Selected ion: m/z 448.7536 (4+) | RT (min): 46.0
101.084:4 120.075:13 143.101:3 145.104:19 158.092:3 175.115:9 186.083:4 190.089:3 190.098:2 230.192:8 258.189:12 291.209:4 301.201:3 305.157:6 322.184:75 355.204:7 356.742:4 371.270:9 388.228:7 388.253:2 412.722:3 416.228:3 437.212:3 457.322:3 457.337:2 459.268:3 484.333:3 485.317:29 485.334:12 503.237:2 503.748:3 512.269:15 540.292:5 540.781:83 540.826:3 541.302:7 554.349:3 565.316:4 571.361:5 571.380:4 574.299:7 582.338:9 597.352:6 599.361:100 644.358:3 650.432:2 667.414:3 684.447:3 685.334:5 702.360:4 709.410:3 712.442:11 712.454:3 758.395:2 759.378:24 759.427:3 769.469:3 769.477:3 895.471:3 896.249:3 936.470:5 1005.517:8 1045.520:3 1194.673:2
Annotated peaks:
mz,ion
158.09,y1-17
175.12,y1
258.19,b1
305.16,y2-17
322.18,y2
355.20,y4^2
371.27,b2
388.23,internal DK[iTRAQ4plex]
412.72,y5^2
437.21,y3
457.32,a3
459.27,internal ADK[iTRAQ4plex]
485.32,b3
503.75,y7-17^2
512.27,y7^2
540.78,y8^2
571.36,a4
582.34,b4-17
599.36,b4
684.45,a5
702.36,y11-18^2
709.41,y4
712.44,b5
759.38,y12-17^2
769.47,b6
895.47,y6
1005.52,y7-18
Call: [iTRAQ4plex]-LLNNLGQADK[iTRAQ4plex]DFR, 99%
Elemental formula: C73[13C]6H130N22[15N]2O23
Theoretical neutral mass: 1790.9883 Da
Precursor mass error: -1.7 ppm
Matched intensity: 72%
Measured neutral mass: 1790.985 Da
Order not shown by the fragments: none

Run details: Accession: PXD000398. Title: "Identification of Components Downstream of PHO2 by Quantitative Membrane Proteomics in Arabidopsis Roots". The specimen is from Arabidopsis thaliana. The sample: material: root; fraction: SCX fraction 48. Cleavage enzyme: trypsin. Instrument used: TripleTOF 5600.